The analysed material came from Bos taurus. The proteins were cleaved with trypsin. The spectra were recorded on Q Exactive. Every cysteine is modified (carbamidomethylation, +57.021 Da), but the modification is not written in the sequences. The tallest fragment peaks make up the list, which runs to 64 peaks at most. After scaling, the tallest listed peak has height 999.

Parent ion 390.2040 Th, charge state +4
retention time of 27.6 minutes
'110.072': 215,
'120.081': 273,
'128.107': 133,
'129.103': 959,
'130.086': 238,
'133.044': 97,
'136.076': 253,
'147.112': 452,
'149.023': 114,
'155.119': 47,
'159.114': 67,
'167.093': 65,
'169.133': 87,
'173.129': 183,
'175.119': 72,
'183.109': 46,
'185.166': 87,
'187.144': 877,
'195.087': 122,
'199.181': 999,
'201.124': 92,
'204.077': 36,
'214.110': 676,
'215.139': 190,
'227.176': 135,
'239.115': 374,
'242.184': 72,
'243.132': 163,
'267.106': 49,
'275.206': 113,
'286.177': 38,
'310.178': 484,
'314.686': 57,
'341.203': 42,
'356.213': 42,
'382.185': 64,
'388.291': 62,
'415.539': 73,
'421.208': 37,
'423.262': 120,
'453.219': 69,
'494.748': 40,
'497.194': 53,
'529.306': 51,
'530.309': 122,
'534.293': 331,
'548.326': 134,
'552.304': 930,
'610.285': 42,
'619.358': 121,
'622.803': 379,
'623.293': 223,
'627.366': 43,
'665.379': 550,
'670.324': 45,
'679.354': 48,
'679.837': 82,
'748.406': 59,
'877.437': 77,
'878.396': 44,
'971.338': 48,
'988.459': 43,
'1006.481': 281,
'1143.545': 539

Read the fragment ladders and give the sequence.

Precursor (4+) at m/z 390.2040: neutral mass 1556.787 Da.

Beginning at water plus a proton (19.018), read the y ions from the C-terminus:
y1 147.112: +128.094 = K
y2 275.206: +128.094 = K
y3 388.291: +113.085 = L/I
y4 548.326: +160.035 = C(+57.02)
y5 619.358: +71.032 = A
y6 748.406: +129.048 = E
y7 877.437: +129.031 = E
y8 1006.481: +129.044 = E
y9 1143.545: +137.064 = H
Going from the last y ion to the whole peptide (MH+): 414.25 = an open gap

Reading from the N-terminal end, the b series starts at a proton (1.007):
b2 201.124: +200.117 = a gap that fits L/I + S, or T + V (order open)
b ion 552.304: +351.180 = an open gap

Joining the ladders at b 201.124 and y 1143.545: 214.13 = a gap that fits L/I + T (order open)

Partial sequence: (200.117 Da)(214.13 Da)HEEEACLKK. L is written for L/I.

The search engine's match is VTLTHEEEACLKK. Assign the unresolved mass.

200.117: VT, 200.116 by calculation
214.13: LT, 214.132 by calculation
The peptide's calculated mass is 1556.787 Da.

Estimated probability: 99%
Peak identities:
- 110.072: immonium H
- 129.103: y1-H2O+
- 130.086: y1-NH3+
- 133.044: immonium C(cam)
- 147.112: y1+
- 173.129: a2+
- 183.109: b2-H2O+
- 201.124: b2+
- 275.206: y2+
- 310.178: y5++
- 388.291: y3+
- 415.539: y10+++
- 494.748: y8-H2O++
- 530.309: y4-H2O+
- 548.326: y4+
- 552.304: b5+
- 619.358: y5+
- 622.803: y10++
- 670.324: y11-H2O++
- 679.354: y11++
- 748.406: y6+
- 877.437: y7+
- 988.459: y8-H2O+
- 1006.481: y8+
- 1143.545: y9+